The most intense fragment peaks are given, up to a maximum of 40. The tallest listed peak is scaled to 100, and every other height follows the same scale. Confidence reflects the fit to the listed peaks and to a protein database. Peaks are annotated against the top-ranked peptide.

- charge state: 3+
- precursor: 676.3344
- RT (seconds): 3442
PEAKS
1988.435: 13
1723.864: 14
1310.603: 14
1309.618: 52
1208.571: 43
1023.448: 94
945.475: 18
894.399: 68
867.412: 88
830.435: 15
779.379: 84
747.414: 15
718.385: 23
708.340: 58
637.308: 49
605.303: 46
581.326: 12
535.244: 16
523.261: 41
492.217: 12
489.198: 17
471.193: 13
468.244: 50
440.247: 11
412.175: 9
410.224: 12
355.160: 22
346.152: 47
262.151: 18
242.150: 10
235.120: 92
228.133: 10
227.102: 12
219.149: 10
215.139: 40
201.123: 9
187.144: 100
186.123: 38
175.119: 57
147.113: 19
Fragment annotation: 187.144 [IT-CO internal] | 1023.448 [y9] | 235.120 [b2] | 779.379 [y7] | 894.399 [y8] | 708.340 [y6] | 175.119 [y1] | 1309.618 [y12] | 468.244 [PEQL internal] | 637.308 [y5] | 346.152 [b3-H2O] | 605.303 [b5] | 1208.571 [y11] | 523.261 [y4] | 215.139 [IT internal] | 186.123 [GK internal] | 718.385 [b6] | 355.160 [PEQ internal] | 945.475 [y17(2+)] | 492.217 [b4] | 410.224 [b7(2+)] | 581.326 [PEQLI internal] | 227.102 [PE internal] | 242.150 [QL internal]
Candidate sequences:
1) HPEQLITGKEDAANNYAR	very high, 99%
Chemical formula: C86H135N27O30
Monoisotopic mass: 2025.9868 Da
Matched intensity: 79%
Bond coverage: 13 of 17
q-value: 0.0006
Residues the ladder does not order: E3-Q4, G8-K9, N15-A17

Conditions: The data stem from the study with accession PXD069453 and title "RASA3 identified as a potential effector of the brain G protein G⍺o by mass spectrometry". Organism(s): Mus musculus. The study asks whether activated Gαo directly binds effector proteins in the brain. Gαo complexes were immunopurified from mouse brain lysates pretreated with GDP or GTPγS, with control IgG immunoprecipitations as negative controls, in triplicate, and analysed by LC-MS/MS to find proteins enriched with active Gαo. Conditions of this sample: material: whole brain lysate immunoprecipitate; treatment: anti-Gαo IP, GDP; dose: 100 µM nucleotide; extract: gel plug in-gel tryptic digest. Proteins were subjected to digestion with trypsin. The measurements used Q Exactive Plus as the mass spectrometer and HCD for fragmentation.